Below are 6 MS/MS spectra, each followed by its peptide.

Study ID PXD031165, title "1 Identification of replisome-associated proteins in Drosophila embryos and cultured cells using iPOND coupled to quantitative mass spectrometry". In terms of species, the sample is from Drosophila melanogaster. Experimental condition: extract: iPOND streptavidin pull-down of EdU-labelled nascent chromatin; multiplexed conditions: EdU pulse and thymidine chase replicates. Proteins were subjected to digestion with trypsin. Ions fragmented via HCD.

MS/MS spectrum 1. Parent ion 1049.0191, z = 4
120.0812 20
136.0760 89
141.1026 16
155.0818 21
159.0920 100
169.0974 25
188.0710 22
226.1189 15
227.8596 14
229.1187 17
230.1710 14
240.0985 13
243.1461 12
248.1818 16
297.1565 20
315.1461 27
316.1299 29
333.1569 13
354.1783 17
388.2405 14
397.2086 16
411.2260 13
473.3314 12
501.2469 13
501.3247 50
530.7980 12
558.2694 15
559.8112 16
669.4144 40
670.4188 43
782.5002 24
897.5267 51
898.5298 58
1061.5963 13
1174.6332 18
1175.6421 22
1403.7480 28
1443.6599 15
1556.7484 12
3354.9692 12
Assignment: [+229.1629]-GTLPAIDYGGVEWFPALEQQAQYVEEWSQLGPAQW
Reliability: very likely
Molecular formula: C193[13C]4H279N44[15N]O57
Monoisotopic mass: 4192.0421 Da
Error: +1.2 ppm
Intensity explained: 77%
Bonds covered: 9 of 34
Marked peaks:
120.0812 20 imm(F)
136.0760 89 imm(Y)
141.1026 16 PA-CO internal
155.0818 21 GP internal
159.0920 100 imm(W)
169.0974 25 PA internal
188.0710 22 unknown
226.1189 15 GPA internal
227.8596 14 unknown
229.1187 17 ID internal
230.1710 14 whole tag
240.0985 13 unknown
243.1461 12 unknown
248.1818 16 unknown
297.1565 20 PAQ internal
315.1461 27 y2-H2O
316.1299 29 y2-NH3
333.1569 13 y2
354.1783 17 GPAQ internal
388.2405 14 b2
397.2086 16 PAID internal
411.2260 13 PALE internal
473.3314 12 a3
501.2469 13 y4
501.3247 50 b3
530.7980 12 unknown
558.2694 15 y5
559.8112 16 unknown
669.4144 40 b5
670.4188 43 unknown
782.5002 24 b6
897.5267 51 b7
898.5298 58 b7 M+1
1061.5963 13 unknown
1174.6332 18 b10
1175.6421 22 b10 M+1
1403.7480 28 unknown
1443.6599 15 unknown
1556.7484 12 unknown
3354.9692 12 unknown

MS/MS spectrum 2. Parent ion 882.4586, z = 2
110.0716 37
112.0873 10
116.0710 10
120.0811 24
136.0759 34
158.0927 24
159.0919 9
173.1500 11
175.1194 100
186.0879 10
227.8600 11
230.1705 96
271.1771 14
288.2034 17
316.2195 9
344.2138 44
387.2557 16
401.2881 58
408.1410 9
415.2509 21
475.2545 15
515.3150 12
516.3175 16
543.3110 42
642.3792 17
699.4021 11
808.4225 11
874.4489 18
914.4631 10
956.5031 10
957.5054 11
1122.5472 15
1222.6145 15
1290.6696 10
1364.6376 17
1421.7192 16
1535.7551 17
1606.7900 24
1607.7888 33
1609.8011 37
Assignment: [+229.1629]-NAQVGQEYEDLLR
Reliability: near certain
Molecular formula: C73[13C]4H123N20[15N]O26
Monoisotopic mass: 1762.9053 Da
Error: -1.5 ppm
Intensity explained: 66%
Bonds covered: 10 of 12
Marked peaks:
110.0716 37 unknown
112.0873 10 imm(R-NH3)
116.0710 10 unknown
120.0811 24 unknown
136.0759 34 imm(Y)
158.0927 24 y1-NH3
159.0919 9 unknown
173.1500 11 unknown
175.1194 100 y1
186.0879 10 GQ internal
227.8600 11 unknown
230.1705 96 whole tag
271.1771 14 y2-NH3
288.2034 17 y2
316.2195 9 a1
344.2138 44 b1
387.2557 16 a2
401.2881 58 y3
408.1410 9 YED internal
415.2509 21 b2
475.2545 15 unknown
515.3150 12 a3
516.3175 16 y4
543.3110 42 b3
642.3792 17 b4
699.4021 11 b5
808.4225 11 y6
874.4489 18 unknown
914.4631 10 unknown
956.5031 10 b7
957.5054 11 b7 M+1
1122.5472 15 y9
1222.6145 15 unknown
1290.6696 10 unknown
1364.6376 17 unknown
1421.7192 16 unknown
1535.7551 17 unknown
1606.7900 24 unknown
1607.7888 33 unknown
1609.8011 37 unknown

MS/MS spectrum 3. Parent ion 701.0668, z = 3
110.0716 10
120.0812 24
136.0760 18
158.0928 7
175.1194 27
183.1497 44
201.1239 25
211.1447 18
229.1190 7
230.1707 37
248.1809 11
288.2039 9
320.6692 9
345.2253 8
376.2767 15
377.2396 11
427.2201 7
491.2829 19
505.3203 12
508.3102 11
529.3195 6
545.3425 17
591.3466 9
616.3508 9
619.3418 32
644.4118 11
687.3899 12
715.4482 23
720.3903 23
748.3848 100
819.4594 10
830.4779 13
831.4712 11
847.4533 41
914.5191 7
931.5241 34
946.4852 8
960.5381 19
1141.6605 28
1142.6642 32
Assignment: [+229.1629]-FNQEVLPITDAVTVIGR
Reliability: near certain
Molecular formula: C92[13C]4H158N23[15N]O28
Monoisotopic mass: 2100.1782 Da
Error: +0.2 ppm
Intensity explained: 81%
Bonds covered: 13 of 16
Marked peaks:
110.0716 10 unknown
120.0812 24 imm(F)
136.0760 18 unknown
158.0928 7 y1-NH3
175.1194 27 y1
183.1497 44 LP-CO internal
201.1239 25 VT internal
211.1447 18 LP internal
229.1190 7 EV internal
230.1707 37 whole tag
248.1809 11 unknown
288.2039 9 unknown
320.6692 9 unknown
345.2253 8 y3
376.2767 15 unknown
377.2396 11 b1
427.2201 7 PITD internal
491.2829 19 b2
505.3203 12 unknown
508.3102 11 unknown
529.3195 6 unknown
545.3425 17 y5
591.3466 9 a3
616.3508 9 unknown
619.3418 32 b3
644.4118 11 y6
687.3899 12 unknown
715.4482 23 y7
720.3903 23 a4
748.3848 100 b4
819.4594 10 a5
830.4779 13 y8
831.4712 11 unknown
847.4533 41 b5
914.5191 7 unknown
931.5241 34 y9
946.4852 8 unknown
960.5381 19 b6
1141.6605 28 y11
1142.6642 32 y11 M+1

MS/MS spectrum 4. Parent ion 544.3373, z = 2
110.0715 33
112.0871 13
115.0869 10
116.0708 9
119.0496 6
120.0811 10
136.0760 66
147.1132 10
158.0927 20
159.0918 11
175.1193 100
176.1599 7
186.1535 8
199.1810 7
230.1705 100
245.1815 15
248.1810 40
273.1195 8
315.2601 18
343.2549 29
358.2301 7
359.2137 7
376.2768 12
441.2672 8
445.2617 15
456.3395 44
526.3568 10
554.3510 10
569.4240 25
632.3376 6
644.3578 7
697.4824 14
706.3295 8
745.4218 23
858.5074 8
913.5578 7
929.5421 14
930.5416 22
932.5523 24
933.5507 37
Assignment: [+229.1629]-ILLQTDR
Reliability: near certain
Molecular formula: C45[13C]4H87N12[15N]O14
Monoisotopic mass: 1086.6600 Da
Error: +0.0 ppm
Intensity explained: 49%
Bonds covered: 5 of 6
Marked peaks:
110.0715 33 unknown
112.0871 13 imm(R-NH3)
115.0869 10 unknown
116.0708 9 unknown
119.0496 6 unknown
120.0811 10 unknown
136.0760 66 unknown
147.1132 10 unknown
158.0927 20 y1-NH3
159.0918 11 unknown
175.1193 100 y1
176.1599 7 unknown
186.1535 8 unknown
199.1810 7 unknown
230.1705 100 whole tag
245.1815 15 unknown
248.1810 40 unknown
273.1195 8 y2-NH3
315.2601 18 a1
343.2549 29 b1
358.2301 7 unknown
359.2137 7 unknown
376.2768 12 unknown
441.2672 8 unknown
445.2617 15 unknown
456.3395 44 b2
526.3568 10 unknown
554.3510 10 unknown
569.4240 25 b3
632.3376 6 y5
644.3578 7 unknown
697.4824 14 b4
706.3295 8 unknown
745.4218 23 y6
858.5074 8 unknown
913.5578 7 b6
929.5421 14 unknown
930.5416 22 unknown
932.5523 24 unknown
933.5507 37 unknown

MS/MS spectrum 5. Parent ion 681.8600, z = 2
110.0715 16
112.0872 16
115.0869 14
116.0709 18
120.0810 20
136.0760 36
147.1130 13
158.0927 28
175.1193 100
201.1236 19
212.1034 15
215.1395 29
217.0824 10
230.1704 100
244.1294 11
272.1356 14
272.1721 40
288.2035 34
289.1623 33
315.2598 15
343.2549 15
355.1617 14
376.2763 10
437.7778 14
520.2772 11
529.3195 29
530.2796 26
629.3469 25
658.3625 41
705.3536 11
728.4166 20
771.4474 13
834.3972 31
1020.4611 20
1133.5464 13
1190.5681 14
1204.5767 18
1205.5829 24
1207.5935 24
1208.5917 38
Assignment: [+229.1629]-LADEISSENR
Reliability: near certain
Molecular formula: C53[13C]4H96N15[15N]O22
Monoisotopic mass: 1361.6990 Da
Error: +4.8 ppm
Intensity explained: 47%
Bonds covered: 6 of 9
Marked peaks:
110.0715 16 unknown
112.0872 16 imm(R-NH3)
115.0869 14 unknown
116.0709 18 unknown
120.0810 20 unknown
136.0760 36 unknown
147.1130 13 unknown
158.0927 28 y1-NH3
175.1193 100 y1
201.1236 19 unknown
212.1034 15 unknown
215.1395 29 unknown
217.0824 10 unknown
230.1704 100 whole tag
244.1294 11 unknown
272.1356 14 y2-NH3
272.1721 40 unknown
288.2035 34 unknown
289.1623 33 y2
315.2598 15 a1
343.2549 15 b1
355.1617 14 unknown
376.2763 10 unknown
437.7778 14 unknown
520.2772 11 unknown
529.3195 29 b3
530.2796 26 unknown
629.3469 25 unknown
658.3625 41 b4
705.3536 11 y6
728.4166 20 unknown
771.4474 13 b5
834.3972 31 y7
1020.4611 20 y9
1133.5464 13 unknown
1190.5681 14 unknown
1204.5767 18 unknown
1205.5829 24 unknown
1207.5935 24 unknown
1208.5917 38 unknown

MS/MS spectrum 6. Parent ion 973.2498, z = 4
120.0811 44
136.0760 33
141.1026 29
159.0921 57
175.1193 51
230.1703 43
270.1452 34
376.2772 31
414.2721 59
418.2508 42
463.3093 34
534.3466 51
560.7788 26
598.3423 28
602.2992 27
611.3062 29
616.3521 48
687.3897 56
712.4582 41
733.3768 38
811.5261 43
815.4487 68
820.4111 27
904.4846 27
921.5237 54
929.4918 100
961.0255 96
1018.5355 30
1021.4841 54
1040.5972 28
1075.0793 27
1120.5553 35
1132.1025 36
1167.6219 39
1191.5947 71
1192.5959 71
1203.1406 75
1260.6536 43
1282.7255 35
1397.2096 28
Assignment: [+229.1629]-STPTAQNPASWDAANLDISSITLQEFEEILSRR
Reliability: very likely
Molecular formula: C166[13C]4H270N45[15N]O58
Monoisotopic mass: 3888.9697 Da
Error: +0.1 ppm
Intensity explained: 54%
Bonds covered: 15 of 32
Marked peaks:
120.0811 44 imm(F)
136.0760 33 unknown
141.1026 29 unknown
159.0921 57 imm(W)
175.1193 51 y1
230.1703 43 whole tag
270.1452 34 PTA internal
376.2772 31 unknown
414.2721 59 unknown
418.2508 42 b2
463.3093 34 unknown
534.3466 51 unknown
560.7788 26 unknown
598.3423 28 b4-H2O
602.2992 27 unknown
611.3062 29 unknown
616.3521 48 b4
687.3897 56 b5
712.4582 41 unknown
733.3768 38 unknown
811.5261 43 unknown
815.4487 68 b6
820.4111 27 unknown
904.4846 27 y15²⁺
921.5237 54 unknown
929.4918 100 b7
961.0255 96 y16²⁺
1018.5355 30 y17²⁺
1021.4841 54 unknown
1040.5972 28 unknown
1075.0793 27 y18²⁺
1120.5553 35 unknown
1132.1025 36 y19²⁺
1167.6219 39 y20²⁺
1191.5947 71 unknown
1192.5959 71 unknown
1203.1406 75 y21²⁺
1260.6536 43 y22²⁺
1282.7255 35 unknown
1397.2096 28 y24²⁺